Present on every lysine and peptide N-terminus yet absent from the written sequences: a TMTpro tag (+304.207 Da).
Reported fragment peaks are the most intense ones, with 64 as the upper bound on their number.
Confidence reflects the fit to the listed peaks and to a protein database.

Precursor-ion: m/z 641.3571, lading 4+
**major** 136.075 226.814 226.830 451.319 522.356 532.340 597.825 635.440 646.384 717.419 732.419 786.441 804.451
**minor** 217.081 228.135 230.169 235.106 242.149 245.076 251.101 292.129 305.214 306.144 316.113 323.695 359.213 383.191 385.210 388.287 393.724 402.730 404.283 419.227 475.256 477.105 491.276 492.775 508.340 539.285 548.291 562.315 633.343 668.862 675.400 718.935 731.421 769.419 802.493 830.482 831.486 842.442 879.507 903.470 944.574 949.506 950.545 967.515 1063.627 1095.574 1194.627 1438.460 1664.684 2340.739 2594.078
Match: VQNASYQVAAYLADEIAK, probability 99%
Modifications: only the fixed ones
Elemental formula: C103[13C]14H186N24[15N]4O35
Calculated monoisotopic mass: 2561.3986 Da
Precursor error: +0.3 ppm
Matched intensity: 54%
Bond coverage: 13 of 17
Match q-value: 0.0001
Order not fixed by the main ion series: V8-Y11, D14-E15
Fragment assignments:
ion	m/z
imm Y	136.075
int DE-CO	217.081
int QV	228.135
int AY	235.106
int VAA	242.149
int DE	245.076
int SY	251.101
int YQ	292.129
intact tag	305.214
int AAY	306.144
int ADE	316.113
b1	404.283
int AAYL	419.227
y1	451.319
y2	522.356
b2	532.340
y3	635.440
b3	646.384
b4	717.419
b5-H2O	786.441
b5	804.451
y5	879.507
b6-H2O	949.506
y6	950.545
b6	967.515
y7	1063.627
b7	1095.574

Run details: Protease used: trypsin. Acquired on Orbitrap Fusion Lumos.